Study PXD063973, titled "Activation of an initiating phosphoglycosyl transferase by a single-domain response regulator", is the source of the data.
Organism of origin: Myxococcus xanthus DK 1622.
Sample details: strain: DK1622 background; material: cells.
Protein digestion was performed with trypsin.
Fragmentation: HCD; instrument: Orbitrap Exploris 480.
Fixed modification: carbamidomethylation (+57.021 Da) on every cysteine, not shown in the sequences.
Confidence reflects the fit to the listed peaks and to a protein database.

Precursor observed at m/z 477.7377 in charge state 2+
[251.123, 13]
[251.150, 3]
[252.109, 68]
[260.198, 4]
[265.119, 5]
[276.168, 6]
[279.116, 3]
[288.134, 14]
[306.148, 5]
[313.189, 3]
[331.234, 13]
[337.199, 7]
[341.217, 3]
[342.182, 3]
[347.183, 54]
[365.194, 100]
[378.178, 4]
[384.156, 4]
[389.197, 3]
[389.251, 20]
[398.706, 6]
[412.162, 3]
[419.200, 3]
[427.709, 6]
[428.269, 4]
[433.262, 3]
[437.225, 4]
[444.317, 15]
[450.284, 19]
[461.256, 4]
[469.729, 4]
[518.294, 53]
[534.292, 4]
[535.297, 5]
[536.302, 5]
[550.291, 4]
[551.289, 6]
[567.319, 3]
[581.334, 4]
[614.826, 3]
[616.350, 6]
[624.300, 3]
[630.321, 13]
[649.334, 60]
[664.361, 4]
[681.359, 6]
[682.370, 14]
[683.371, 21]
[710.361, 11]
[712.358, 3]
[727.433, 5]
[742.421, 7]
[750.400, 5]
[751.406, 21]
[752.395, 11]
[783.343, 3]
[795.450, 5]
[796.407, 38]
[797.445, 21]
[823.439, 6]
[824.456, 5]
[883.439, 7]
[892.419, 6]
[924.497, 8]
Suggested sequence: ASFMELTR
Probability: 0.99
PTMs: none | Formula: C41H67N11O13S | Mass error: -3.4 ppm | Share of listed intensity explained: 27% | Cleavages seen: 6 of 7 | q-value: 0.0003 | Organism: Myxococcus xanthus
Explained peaks:
* 276.17 = y2
* 389.25 = y3
* 518.29 = y4
* 649.33 = y5
* 796.41 = y6
* 398.71 = y6++
* 883.44 = y7
* 306.15 = b3
* 288.13 = b3-H2O